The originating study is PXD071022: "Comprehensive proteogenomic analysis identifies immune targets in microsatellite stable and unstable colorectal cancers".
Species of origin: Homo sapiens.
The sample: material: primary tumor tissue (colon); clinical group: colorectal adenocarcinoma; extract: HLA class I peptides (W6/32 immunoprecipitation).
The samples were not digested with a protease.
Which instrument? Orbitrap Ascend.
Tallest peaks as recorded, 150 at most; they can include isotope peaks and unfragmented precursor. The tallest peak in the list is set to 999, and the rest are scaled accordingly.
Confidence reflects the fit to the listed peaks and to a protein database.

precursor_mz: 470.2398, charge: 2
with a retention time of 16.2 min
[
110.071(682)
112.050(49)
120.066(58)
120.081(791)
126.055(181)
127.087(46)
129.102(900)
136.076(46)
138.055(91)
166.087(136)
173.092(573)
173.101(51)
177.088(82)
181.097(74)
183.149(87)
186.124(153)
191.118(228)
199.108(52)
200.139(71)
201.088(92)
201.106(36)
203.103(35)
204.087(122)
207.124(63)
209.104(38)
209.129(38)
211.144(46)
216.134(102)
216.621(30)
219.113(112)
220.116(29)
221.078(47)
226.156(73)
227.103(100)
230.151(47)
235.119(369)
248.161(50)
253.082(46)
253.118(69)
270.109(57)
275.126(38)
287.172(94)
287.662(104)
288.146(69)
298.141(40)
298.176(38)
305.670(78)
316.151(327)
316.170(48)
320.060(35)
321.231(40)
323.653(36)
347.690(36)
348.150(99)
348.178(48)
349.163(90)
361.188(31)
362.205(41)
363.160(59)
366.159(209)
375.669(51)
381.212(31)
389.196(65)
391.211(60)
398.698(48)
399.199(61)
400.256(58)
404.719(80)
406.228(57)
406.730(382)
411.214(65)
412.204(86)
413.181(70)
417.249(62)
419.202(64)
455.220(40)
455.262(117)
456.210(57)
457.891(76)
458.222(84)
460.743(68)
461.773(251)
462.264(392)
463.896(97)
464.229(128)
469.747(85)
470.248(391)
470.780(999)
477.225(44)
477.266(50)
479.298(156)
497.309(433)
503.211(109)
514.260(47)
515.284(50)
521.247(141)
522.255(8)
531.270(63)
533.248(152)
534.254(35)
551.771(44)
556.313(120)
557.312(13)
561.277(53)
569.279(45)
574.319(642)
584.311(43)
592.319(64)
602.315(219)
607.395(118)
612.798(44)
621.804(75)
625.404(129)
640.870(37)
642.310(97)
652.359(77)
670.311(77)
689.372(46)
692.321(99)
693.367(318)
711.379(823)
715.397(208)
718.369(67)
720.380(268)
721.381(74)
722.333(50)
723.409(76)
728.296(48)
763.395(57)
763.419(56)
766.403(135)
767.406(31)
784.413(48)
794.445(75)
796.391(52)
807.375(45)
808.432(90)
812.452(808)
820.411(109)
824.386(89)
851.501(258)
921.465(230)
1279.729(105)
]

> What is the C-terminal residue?
The residue is threonine (T).

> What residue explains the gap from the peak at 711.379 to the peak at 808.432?
Gap: 97.053 | Match: proline (P) | Residue mass: 97.053

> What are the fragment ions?
| m/z | ion |
|---|---|
| 110.071 | immonium H |
| 120.066 | y1 |
| 201.106 | a2 |
| 230.151 | y2-H2O |
| 248.161 | y2 |
| 287.172 | y3-H2O |
| 287.662 | y6++ |
| 348.150 | b3-H2O |
| 366.159 | b3 |
| 404.719 | y8++ |
| 406.228 | y4 |
| 455.262 | int(PATGK) |
| 477.266 | y5 |
| 556.313 | y6-H2O |
| 557.312 | y6-H2O iso1 |
| 561.277 | int(PHPATG) |
| 574.319 | y6 |
| 692.321 | b7 |
| 693.367 | y7-H2O |
| 711.379 | y7 |
| 808.432 | y8 |
| 820.411 | b8 |

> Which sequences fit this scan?
MPHPATGKT
Chance of being right: 0.99
Probable co-eluting peptide: KPLSKAPEA, 2+, precursor 470.78. Ions: b2 226.156, y3 316.151, y5 515.284, y6 602.315, b6 625.404, y7 715.397, y8 812.452, b8 851.501